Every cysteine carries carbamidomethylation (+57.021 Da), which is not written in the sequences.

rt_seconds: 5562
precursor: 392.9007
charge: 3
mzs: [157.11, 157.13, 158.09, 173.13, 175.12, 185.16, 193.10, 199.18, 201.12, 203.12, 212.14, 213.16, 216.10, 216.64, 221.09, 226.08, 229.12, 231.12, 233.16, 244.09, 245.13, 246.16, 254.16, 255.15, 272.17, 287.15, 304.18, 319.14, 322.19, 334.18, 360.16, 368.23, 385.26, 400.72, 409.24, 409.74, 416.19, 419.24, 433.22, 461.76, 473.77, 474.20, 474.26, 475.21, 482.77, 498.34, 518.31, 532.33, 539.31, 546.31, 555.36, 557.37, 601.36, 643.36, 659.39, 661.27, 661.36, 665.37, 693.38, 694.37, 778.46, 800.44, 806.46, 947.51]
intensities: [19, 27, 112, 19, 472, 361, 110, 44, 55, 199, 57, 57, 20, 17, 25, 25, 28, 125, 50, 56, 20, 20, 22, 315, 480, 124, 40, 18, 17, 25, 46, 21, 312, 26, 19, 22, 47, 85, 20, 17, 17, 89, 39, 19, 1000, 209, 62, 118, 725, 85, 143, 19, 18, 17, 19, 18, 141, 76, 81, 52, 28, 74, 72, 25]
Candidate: VIFRELFPR (prob. 99%)
PTMs: none | Elemental formula: C57H89N15O12 | Precursor mass error: -1.1 ppm | Bonds covered: 8 of 8 | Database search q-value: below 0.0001 | Species: Ruegeria pomeroyi
Ion assignments: 157.11 = y1-H2O+, 158.09 = y1-NH3+, 175.12 = y1+, 185.16 = a2+, 213.16 = b2+, 245.13 = internal-FP, 254.16 = y2-H2O+, 255.15 = y2-NH3+, 272.17 = y2+, 304.18 = internal-FR, 322.19 = y5-H2O++, 400.72 = y6-NH3++, 409.24 = y6++, 419.24 = y3+, 433.22 = internal-FRE, 474.26 = y7-NH3++, 482.77 = y7++, 532.33 = y4+, 539.31 = y8++, 546.31 = internal-IFRE, 643.36 = y5-H2O+, 661.36 = y5+, 800.44 = y6-NH3+, 947.51 = y7-NH3+

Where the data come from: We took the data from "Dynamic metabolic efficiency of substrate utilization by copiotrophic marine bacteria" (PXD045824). The study's record names Alteromonas macleodii and Ruegeria pomeroyi DSS-3. The proteins underwent trypsin digestion. Tandem mass spectra were obtained on Orbitrap Fusion.